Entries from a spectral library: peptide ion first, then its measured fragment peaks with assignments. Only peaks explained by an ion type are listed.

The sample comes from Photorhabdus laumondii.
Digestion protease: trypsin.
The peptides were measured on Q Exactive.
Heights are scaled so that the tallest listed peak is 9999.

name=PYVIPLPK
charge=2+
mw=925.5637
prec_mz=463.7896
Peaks
70.066 9999 = imm P
72.082 676 = imm V
84.081 587 = imm K-NH3
86.097 1093 = imm L/I
101.108 167 = imm K
129.103 746 = y1-H2O+
130.087 134 = y1-NH3+
136.076 816 = imm Y
147.113 634 = y1+
183.150 477 = internal-IP-CO
185.165 142 = internal-VI-CO
211.144 586 = internal-IP
213.160 180 = internal-VI
226.155 754 = y2-H2O+
233.129 4043 = a2+
235.144 127 = internal-YV-CO
244.166 5322 = y2+
261.123 2356 = b2+
263.140 375 = internal-YV
310.212 372 = internal-VIP
324.228 132 = internal-IPL
357.251 296 = y3+
360.192 1806 = b3+
423.296 118 = internal-VIPL
445.280 307 = a4+
454.303 2971 = y4+
473.277 768 = b4+
542.337 138 = a5+
567.387 836 = y5+
570.330 512 = b5+
655.419 118 = a6+
666.456 1382 = y6+
683.413 148 = b6+
829.519 1210 = y7+
//
Conf.: 99%

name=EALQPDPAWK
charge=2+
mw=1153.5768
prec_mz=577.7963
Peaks
84.045 2054 = imm E-H2O
84.082 1561 = imm K-NH3
86.097 9999 = imm L/I
88.040 157 = imm D
101.072 4084 = imm Q
101.108 231 = imm K
102.056 682 = a1+
129.103 1312 = y1-H2O+
130.087 441 = y1-NH3+
147.113 1119 = y1+
157.134 388 = internal-AL-CO
159.092 643 = imm W
169.097 394 = internal-PA
173.092 2198 = a2+
183.077 1285 = b2-H2O+
185.129 352 = internal-AL
201.087 5507 = b2+
213.087 453 = internal-PD
214.155 151 = internal-LQ-CO
226.118 220 = internal-QP
242.150 3125 = internal-LQ
258.126 228 = internal-AW
296.161 2290 = b3-H2O+
310.139 226 = internal-PDP
313.187 1356 = internal-ALQ
314.170 1045 = b3+
315.180 312 = y2-H2O+
333.193 1944 = y2+
355.176 795 = internal-PAW
357.185 549 = y6++
381.177 1137 = internal-PDPA
404.231 381 = y3+
412.209 1082 = y7-H2O++
424.222 246 = b4-H2O+
442.231 274 = b4+
469.244 154 = y8-NH3++
483.272 198 = y4-H2O+
501.283 9345 = y4+
567.257 1002 = internal-PDPAW
568.791 166 = parent-H2O++
616.308 555 = y5+
713.362 8969 = y6+
823.407 642 = y7-H2O+
824.396 2346 = y7-NH3+
841.421 366 = y7+
954.506 525 = y8+
//
Conf.: 99%

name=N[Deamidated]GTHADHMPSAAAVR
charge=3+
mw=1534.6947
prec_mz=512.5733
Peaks
110.072 2347 = imm H
143.118 922 = internal-AV-CO
157.097 730 = internal-PS-CO
167.081 186 = internal-PS-H2O
171.113 643 = internal-AV
175.119 1383 = y1+
185.092 883 = internal-PS
238.119 243 = internal-PSA-H2O
256.130 267 = internal-PSA
257.160 188 = y2-NH3+
296.136 196 = internal-GTH
324.130 461 = internal-HAD
327.161 202 = internal-PSAA
336.196 4931 = y7++
345.225 359 = y3+
358.641 409 = b7-H2O++
359.134 226 = b7-NH3++
367.647 3742 = b7++
383.166 185 = a4+
398.199 340 = internal-PSAAA
401.716 221 = y8++
411.162 363 = b4+
416.262 920 = y4+
433.166 449 = b8++
482.197 758 = b5+
487.299 1695 = y5+
506.898 201 = parent-NH3+++
574.332 3642 = y6+
579.214 315 = b6-H2O+
597.227 1116 = b6+
598.220 196 = b6+ M+1
653.377 398 = y7-H2O+
654.363 311 = y7-NH3+
671.384 9999 = y7+
706.290 837 = a7+
716.275 699 = b7-H2O+
717.267 411 = b7-NH3+
734.286 4255 = b7+
802.426 484 = y8+
837.329 307 = a8+
847.319 199 = b8-H2O+
865.327 1065 = b8+
//
Conf.: 95%

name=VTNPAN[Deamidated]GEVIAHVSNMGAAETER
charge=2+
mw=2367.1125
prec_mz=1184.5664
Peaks
175.119 1946 = y1+
183.113 396 = b2-H2O+
201.123 402 = b2+
212.103 582 = internal-NP
283.140 469 = internal-NPA
284.123 518 = internal-PAN[Deamidated]
297.155 1303 = b3-H2O+
315.166 1214 = b3+
341.147 420 = internal-PAN[Deamidated]G
398.167 476 = internal-NPAN[Deamidated]
401.169 330 = internal-N[Deamidated]GEV
405.209 1568 = y3+
412.220 815 = b4+
455.263 359 = a5+
465.245 296 = b5-H2O+
466.230 403 = b5-NH3+
470.189 1011 = internal-PAN[Deamidated]GE
483.256 948 = b5+
534.251 812 = y4+
569.257 1291 = internal-PAN[Deamidated]GEV
598.283 1204 = b6+
605.290 1262 = y5+
651.302 429 = y12++
655.303 341 = b7+
676.327 636 = y6+
686.817 481 = y13++
733.348 2318 = y7+
743.361 360 = y14++
766.335 320 = b8-H2O+
767.324 434 = b8-NH3+
784.347 978 = b8+
792.894 457 = y15++
793.399 576 = y15++ M+1
864.387 1263 = y8+
877.414 482 = y17-NH3++
883.416 1109 = b9+
885.927 7329 = y17++
934.439 314 = y18-H2O++
934.931 564 = y18-NH3++
943.440 4757 = y18++
978.436 1473 = y9+
978.961 398 = y19++
979.454 1173 = y9+ M+1
996.498 905 = b10+
1018.481 934 = y20-H2O++
1018.978 1641 = y20-NH3++
1027.486 9999 = y20++
1050.513 325 = b11-NH3+
1065.463 7436 = y10+
1075.503 485 = y21-H2O++
1075.998 985 = y21-NH3++
1084.506 3019 = y21++
1126.522 284 = y22-NH3++
1135.032 876 = y22++
1164.533 4182 = y11+
1175.562 2706 = parent-H2O++
1176.059 5723 = parent-NH3++
1204.598 2093 = b12+
1301.591 5863 = y12+
1372.630 6732 = y13+
1390.692 456 = b14+
1485.712 3492 = y14+
1504.736 489 = b15+
1584.784 1693 = y15+
1635.789 539 = b16+
1713.830 713 = y16+
1763.842 335 = b18+
1770.845 2025 = y17+
1885.877 3024 = y18+
1963.924 322 = b20+
2053.978 927 = y20+
2194.021 353 = b22+
//
Conf.: 99%

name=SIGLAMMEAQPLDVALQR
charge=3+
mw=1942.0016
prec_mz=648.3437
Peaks
143.118 315 = internal-IG-CO
171.113 352 = internal-IG
173.129 4404 = a2+
175.119 793 = y1+
183.149 1312 = internal-PL-CO
187.108 250 = internal-DV-CO
200.103 565 = internal-AQ
201.124 1382 = b2+
203.085 208 = internal-AM
211.144 633 = internal-PL
215.103 202 = internal-DV
242.150 704 = internal-LQ
258.145 1341 = b3+
261.090 839 = internal-ME
263.089 314 = internal-MM
286.151 292 = y2-NH3+
303.178 401 = y2+
311.135 230 = internal-EAQ-H2O
326.171 1379 = internal-PLD
329.147 296 = internal-EAQ
332.129 547 = internal-MEA
343.234 375 = a4+
353.219 298 = b4-H2O+
371.231 321 = b4+
373.191 327 = internal-GLAM
392.131 334 = internal-MME
416.262 773 = y3+
424.257 1019 = b5-H2O+
442.265 346 = b5+
456.271 2251 = y8++
463.170 486 = internal-AMME
487.300 2198 = y4+
496.278 212 = internal-PLDVA
511.293 398 = y9-H2O++
555.299 637 = b6-H2O+
586.368 2344 = y5+
686.335 295 = b7-H2O+
701.396 4956 = y6+
814.481 1454 = y7+
815.372 244 = b8-H2O+
833.390 720 = b8+
886.418 297 = b9-H2O+
894.504 218 = y8-NH3+
904.428 287 = b9+
911.532 9999 = y8+
1014.481 217 = b10-H2O+
1022.566 507 = y9-NH3+
1032.488 464 = b10+
1039.586 889 = y9+
1110.629 691 = y10+
1239.675 417 = y11+
1370.708 224 = y12+
//
Conf.: 99%